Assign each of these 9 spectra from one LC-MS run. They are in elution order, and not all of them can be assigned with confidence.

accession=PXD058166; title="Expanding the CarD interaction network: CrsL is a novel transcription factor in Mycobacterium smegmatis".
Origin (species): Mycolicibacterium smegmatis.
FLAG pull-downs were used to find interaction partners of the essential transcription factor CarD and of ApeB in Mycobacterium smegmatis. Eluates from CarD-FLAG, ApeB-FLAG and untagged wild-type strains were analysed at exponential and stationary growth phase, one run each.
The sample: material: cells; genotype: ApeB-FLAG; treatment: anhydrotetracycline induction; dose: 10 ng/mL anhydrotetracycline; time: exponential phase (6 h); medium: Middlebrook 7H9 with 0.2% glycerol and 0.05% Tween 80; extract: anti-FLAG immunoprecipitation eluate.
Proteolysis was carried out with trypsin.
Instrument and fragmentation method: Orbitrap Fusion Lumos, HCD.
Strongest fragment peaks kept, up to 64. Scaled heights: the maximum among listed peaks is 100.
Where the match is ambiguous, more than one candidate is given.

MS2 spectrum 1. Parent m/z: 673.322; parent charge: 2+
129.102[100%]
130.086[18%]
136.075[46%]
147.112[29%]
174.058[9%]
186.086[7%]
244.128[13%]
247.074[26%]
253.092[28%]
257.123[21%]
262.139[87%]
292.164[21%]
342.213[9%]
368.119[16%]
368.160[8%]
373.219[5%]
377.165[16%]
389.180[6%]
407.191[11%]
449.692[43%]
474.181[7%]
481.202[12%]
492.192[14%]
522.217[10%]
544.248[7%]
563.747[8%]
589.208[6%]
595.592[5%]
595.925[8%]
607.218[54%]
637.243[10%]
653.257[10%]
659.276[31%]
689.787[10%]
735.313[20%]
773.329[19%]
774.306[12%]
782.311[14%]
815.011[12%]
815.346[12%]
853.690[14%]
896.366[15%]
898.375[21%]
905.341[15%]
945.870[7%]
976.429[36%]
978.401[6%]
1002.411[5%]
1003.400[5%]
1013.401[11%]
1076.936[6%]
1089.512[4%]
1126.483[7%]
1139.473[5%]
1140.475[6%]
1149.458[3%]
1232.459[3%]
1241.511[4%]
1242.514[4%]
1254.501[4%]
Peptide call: AGGAISDNATDTPR, 0.65; alternatively other, 0.35
Ion assignments:
129.102[100%] [unassigned]
130.086[18%] [unassigned]
136.075[46%] [unassigned]
147.112[29%] [unassigned]
174.058[9%] [unassigned]
186.086[7%] [b3]
244.128[13%] [unassigned]
247.074[26%] [unassigned]
253.092[28%] [unassigned]
257.123[21%] [b4]
262.139[87%] [unassigned]
292.164[21%] [unassigned]
342.213[9%] [unassigned]
368.119[16%] [unassigned]
368.160[8%] [unassigned]
373.219[5%] [y3]
377.165[16%] [unassigned]
389.180[6%] [unassigned]
407.191[11%] [unassigned]
449.692[43%] [unassigned]
474.181[7%] [unassigned]
481.202[12%] [unassigned]
492.192[14%] [unassigned]
522.217[10%] [unassigned]
544.248[7%] [unassigned]
563.747[8%] [unassigned]
589.208[6%] [unassigned]
595.592[5%] [unassigned]
595.925[8%] [unassigned]
607.218[54%] [unassigned]
637.243[10%] [unassigned]
653.257[10%] [unassigned]
659.276[31%] [unassigned]
689.787[10%] [unassigned]
735.313[20%] [unassigned]
773.329[19%] [unassigned]
774.306[12%] [unassigned]
782.311[14%] [unassigned]
815.011[12%] [unassigned]
815.346[12%] [unassigned]
853.690[14%] [unassigned]
896.366[15%] [unassigned]
898.375[21%] [unassigned]
905.341[15%] [unassigned]
945.870[7%] [unassigned]
976.429[36%] [y9]
978.401[6%] [unassigned]
1002.411[5%] [unassigned]
1003.400[5%] [unassigned]
1013.401[11%] [unassigned]
1076.936[6%] [unassigned]
1089.512[4%] [y10]
1126.483[7%] [unassigned]
1139.473[5%] [unassigned]
1140.475[6%] [unassigned]
1149.458[3%] [unassigned]
1232.459[3%] [unassigned]
1241.511[4%] [unassigned]
1242.514[4%] [unassigned]
1254.501[4%] [unassigned]

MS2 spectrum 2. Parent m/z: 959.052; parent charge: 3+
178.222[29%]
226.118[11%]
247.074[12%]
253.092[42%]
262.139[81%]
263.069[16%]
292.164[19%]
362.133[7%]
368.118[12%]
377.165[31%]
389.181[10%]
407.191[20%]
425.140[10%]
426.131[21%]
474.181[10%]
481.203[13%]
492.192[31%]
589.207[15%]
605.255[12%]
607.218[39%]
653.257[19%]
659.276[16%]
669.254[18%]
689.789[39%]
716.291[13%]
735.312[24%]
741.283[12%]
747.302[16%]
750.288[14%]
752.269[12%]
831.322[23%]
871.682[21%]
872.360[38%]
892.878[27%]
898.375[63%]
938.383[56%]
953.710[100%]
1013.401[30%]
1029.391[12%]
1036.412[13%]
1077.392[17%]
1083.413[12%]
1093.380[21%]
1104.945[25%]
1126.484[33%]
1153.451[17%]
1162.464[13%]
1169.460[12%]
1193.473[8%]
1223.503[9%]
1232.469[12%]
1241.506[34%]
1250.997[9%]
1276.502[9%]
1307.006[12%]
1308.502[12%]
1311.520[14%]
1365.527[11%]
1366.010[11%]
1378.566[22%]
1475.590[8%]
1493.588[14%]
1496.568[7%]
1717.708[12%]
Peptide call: unassigned

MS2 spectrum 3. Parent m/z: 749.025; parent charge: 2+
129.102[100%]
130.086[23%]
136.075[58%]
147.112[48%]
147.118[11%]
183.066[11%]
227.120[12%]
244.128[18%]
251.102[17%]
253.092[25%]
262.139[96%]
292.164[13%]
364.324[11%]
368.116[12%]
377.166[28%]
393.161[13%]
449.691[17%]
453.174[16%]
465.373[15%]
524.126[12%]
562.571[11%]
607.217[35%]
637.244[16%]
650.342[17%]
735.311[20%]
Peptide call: unassigned

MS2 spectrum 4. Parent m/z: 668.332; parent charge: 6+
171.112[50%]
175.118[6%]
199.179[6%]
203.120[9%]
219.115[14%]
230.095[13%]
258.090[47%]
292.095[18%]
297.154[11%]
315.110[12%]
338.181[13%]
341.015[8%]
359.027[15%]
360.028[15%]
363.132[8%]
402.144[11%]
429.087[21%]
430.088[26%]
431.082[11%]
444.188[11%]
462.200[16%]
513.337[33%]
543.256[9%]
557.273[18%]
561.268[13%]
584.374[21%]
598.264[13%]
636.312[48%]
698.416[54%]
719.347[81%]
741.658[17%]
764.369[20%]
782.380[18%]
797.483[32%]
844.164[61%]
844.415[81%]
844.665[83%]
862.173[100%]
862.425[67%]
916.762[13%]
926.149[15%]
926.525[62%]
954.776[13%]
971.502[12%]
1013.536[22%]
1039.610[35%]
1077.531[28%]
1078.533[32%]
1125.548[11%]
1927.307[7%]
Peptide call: VAGSM[Oxidation]VASGDMAHATHPNYPERHEPGHLIEVNAGPVLK, 0.90
Ion assignments:
171.112[50%] [b2]
175.118[6%] [unassigned]
199.179[6%] [unassigned]
203.120[9%] [unassigned]
219.115[14%] [unassigned]
230.095[13%] [unassigned]
258.090[47%] [unassigned]
292.095[18%] [internal GSM[Oxidation]]
297.154[11%] [b4-H2O]
315.110[12%] [unassigned]
338.181[13%] [unassigned]
341.015[8%] [unassigned]
359.027[15%] [unassigned]
360.028[15%] [unassigned]
363.132[8%] [internal AGSM[Oxidation]]
402.144[11%] [unassigned]
429.087[21%] [unassigned]
430.088[26%] [unassigned]
431.082[11%] [unassigned]
444.188[11%] [b5-H2O]
462.200[16%] [b5]
513.337[33%] [y5]
543.256[9%] [b6-H2O]
557.273[18%] [unassigned]
561.268[13%] [b6]
584.374[21%] [y6]
598.264[13%] [unassigned]
636.312[48%] [unassigned]
698.416[54%] [y7]
719.347[81%] [unassigned]
741.658[17%] [unassigned]
764.369[20%] [unassigned]
782.380[18%] [unassigned]
797.483[32%] [y8]
844.164[61%] [unassigned]
844.415[81%] [unassigned]
844.665[83%] [unassigned]
862.173[100%] [unassigned]
862.425[67%] [unassigned]
916.762[13%] [unassigned]
926.149[15%] [unassigned]
926.525[62%] [y9]
954.776[13%] [unassigned]
971.502[12%] [y26^3]
1013.536[22%] [unassigned]
1039.610[35%] [y10]
1077.531[28%] [unassigned]
1078.533[32%] [unassigned]
1125.548[11%] [unassigned]
1927.307[7%] [unassigned]

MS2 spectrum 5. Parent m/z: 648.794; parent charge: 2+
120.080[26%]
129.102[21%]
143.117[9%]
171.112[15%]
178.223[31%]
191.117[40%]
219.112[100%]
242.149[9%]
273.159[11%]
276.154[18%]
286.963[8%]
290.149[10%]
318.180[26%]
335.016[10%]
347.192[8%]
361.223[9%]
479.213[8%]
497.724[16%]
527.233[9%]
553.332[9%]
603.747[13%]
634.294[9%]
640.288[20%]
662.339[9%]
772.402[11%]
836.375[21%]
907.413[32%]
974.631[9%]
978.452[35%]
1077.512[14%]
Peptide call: HAAAAVADEAAGDAG, 0.45; alternatively other, 0.55
Ion assignments:
120.080[26%] [unassigned]
129.102[21%] [unassigned]
143.117[9%] [unassigned]
171.112[15%] [unassigned]
178.223[31%] [unassigned]
191.117[40%] [unassigned]
219.112[100%] [unassigned]
242.149[9%] [unassigned]
273.159[11%] [unassigned]
276.154[18%] [unassigned]
286.963[8%] [unassigned]
290.149[10%] [unassigned]
318.180[26%] [unassigned]
335.016[10%] [unassigned]
347.192[8%] [unassigned]
361.223[9%] [unassigned]
479.213[8%] [unassigned]
497.724[16%] [unassigned]
527.233[9%] [unassigned]
553.332[9%] [unassigned]
603.747[13%] [unassigned]
634.294[9%] [unassigned]
640.288[20%] [p-NH3^2]
662.339[9%] [unassigned]
772.402[11%] [unassigned]
836.375[21%] [b9]
907.413[32%] [b10]
974.631[9%] [unassigned]
978.452[35%] [b11]
1077.512[14%] [unassigned]

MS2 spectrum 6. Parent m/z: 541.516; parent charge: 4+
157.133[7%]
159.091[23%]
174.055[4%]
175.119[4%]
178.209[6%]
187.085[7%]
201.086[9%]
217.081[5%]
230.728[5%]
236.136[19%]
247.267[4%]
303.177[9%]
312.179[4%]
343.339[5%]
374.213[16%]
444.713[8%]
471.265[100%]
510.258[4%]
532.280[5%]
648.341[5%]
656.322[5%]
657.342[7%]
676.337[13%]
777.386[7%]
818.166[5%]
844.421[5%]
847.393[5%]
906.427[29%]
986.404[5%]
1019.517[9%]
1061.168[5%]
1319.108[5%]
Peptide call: LRDAGYTELAETDAWPAAGR, 0.90
Ion assignments:
157.133[7%] [unassigned]
159.091[23%] [immonium W]
174.055[4%] [unassigned]
175.119[4%] [y1]
178.209[6%] [unassigned]
187.085[7%] [unassigned]
201.086[9%] [internal AE]
217.081[5%] [internal TD]
230.728[5%] [unassigned]
236.136[19%] [y5^2]
247.267[4%] [unassigned]
303.177[9%] [y3]
312.179[4%] [unassigned]
343.339[5%] [unassigned]
374.213[16%] [y4]
444.713[8%] [b8-H2O^2]
471.265[100%] [y5]
510.258[4%] [b9^2]
532.280[5%] [unassigned]
648.341[5%] [a6]
656.322[5%] [unassigned]
657.342[7%] [y6]
676.337[13%] [b6]
777.386[7%] [b7]
818.166[5%] [unassigned]
844.421[5%] [unassigned]
847.393[5%] [unassigned]
906.427[29%] [b8]
986.404[5%] [unassigned]
1019.517[9%] [b9]
1061.168[5%] [unassigned]
1319.108[5%] [unassigned]

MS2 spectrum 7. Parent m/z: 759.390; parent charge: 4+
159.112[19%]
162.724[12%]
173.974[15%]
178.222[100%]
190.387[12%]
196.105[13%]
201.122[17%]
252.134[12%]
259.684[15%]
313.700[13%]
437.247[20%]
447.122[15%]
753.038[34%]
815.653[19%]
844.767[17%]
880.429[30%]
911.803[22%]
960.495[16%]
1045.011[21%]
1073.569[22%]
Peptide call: unidentified

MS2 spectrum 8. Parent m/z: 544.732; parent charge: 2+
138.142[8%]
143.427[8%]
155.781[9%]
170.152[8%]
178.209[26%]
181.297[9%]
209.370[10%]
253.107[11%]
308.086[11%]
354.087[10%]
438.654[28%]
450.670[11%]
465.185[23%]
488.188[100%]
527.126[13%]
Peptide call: unidentified

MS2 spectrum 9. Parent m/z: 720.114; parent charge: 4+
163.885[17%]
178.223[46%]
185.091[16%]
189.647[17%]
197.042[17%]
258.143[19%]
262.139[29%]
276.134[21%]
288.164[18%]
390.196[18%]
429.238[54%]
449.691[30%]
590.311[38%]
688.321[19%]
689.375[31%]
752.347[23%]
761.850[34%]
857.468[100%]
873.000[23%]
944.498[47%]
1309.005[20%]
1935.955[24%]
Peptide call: QFLGQMDKPDVDFIEGLSPAVSIDQK, 0.60; alternatively other, 0.40
Ion assignments:
163.885[17%] [unassigned]
178.223[46%] [unassigned]
185.091[16%] [internal SP]
189.647[17%] [unassigned]
197.042[17%] [unassigned]
258.143[19%] [y2-NH3]
262.139[29%] [unassigned]
276.134[21%] [b2]
288.164[18%] [unassigned]
390.196[18%] [y3]
429.238[54%] [y8^2]
449.691[30%] [unassigned]
590.311[38%] [y5]
688.321[19%] [unassigned]
689.375[31%] [y6]
752.347[23%] [b13-H2O^2]
761.850[34%] [unassigned]
857.468[100%] [y8]
873.000[23%] [unassigned]
944.498[47%] [y9]
1309.005[20%] [unassigned]
1935.955[24%] [unassigned]